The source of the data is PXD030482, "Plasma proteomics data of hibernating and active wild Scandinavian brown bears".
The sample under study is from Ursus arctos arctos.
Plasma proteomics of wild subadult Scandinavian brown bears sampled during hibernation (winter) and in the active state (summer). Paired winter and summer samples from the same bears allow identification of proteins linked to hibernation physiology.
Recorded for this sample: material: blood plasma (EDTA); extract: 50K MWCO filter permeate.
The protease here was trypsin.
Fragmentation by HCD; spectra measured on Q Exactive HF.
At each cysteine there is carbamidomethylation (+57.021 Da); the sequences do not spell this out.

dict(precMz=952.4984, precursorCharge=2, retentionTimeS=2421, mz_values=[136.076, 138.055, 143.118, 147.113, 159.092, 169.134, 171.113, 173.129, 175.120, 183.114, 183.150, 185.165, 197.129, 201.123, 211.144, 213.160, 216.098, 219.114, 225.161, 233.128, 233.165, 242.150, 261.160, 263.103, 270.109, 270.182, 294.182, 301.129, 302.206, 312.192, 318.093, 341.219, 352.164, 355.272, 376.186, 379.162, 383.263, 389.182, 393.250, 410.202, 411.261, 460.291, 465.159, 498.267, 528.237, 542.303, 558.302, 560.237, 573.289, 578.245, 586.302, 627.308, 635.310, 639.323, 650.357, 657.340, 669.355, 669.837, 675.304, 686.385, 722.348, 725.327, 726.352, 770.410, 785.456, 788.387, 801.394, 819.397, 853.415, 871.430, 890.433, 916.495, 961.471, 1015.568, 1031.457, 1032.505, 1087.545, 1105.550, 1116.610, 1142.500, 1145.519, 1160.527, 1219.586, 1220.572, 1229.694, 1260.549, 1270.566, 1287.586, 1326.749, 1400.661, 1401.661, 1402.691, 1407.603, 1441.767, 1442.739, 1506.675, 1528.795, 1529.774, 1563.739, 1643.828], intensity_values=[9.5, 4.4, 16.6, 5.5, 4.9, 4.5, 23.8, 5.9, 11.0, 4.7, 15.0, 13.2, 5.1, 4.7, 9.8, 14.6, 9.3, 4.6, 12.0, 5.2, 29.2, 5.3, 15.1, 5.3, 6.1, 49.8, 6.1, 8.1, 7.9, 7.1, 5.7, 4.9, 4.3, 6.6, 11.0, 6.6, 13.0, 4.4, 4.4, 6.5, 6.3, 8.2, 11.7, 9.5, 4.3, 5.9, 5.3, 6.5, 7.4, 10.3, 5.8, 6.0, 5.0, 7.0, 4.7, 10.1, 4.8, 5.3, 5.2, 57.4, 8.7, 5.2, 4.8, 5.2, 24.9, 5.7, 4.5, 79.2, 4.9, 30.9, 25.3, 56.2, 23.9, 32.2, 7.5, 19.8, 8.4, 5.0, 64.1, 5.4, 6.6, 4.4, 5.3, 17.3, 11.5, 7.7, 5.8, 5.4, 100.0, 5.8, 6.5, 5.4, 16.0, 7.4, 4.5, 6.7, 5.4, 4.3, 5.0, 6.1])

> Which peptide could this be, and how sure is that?
1) LFDSDPITVMVPEVVSR	99%

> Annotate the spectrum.
int(VP-28) 169.134; int(TV-28) 173.129; y1 175.120; int(TV-18) 183.114; int(PI-28) 183.150; int(VP) 197.129; int(TV) 201.123; int(PI) 211.144; a2 233.165; b2 261.160; int(FD) 263.103; int(PIT-18) 294.182; int(PIT) 312.192; int(DSD) 318.093; b3 376.186; int(PITV) 411.261; y4 460.291; int(FDSD) 465.159; int(PITVM) 542.303; b5-18 560.237; b5 578.245; y6-17 669.355; b6 675.304; y6 686.385; y7 785.456; b7 788.387; b8-18 871.430; y8 916.495; y9 1015.568; y10 1116.610; y11 1229.694; y12 1326.749; y13 1441.767; y14 1528.795; y15 1643.828
Probable co-eluting peptide: DSPVVFDFVEDTESYR [z=2] - y9 1145.519; y10 1260.549; y11 1407.603; y12 1506.675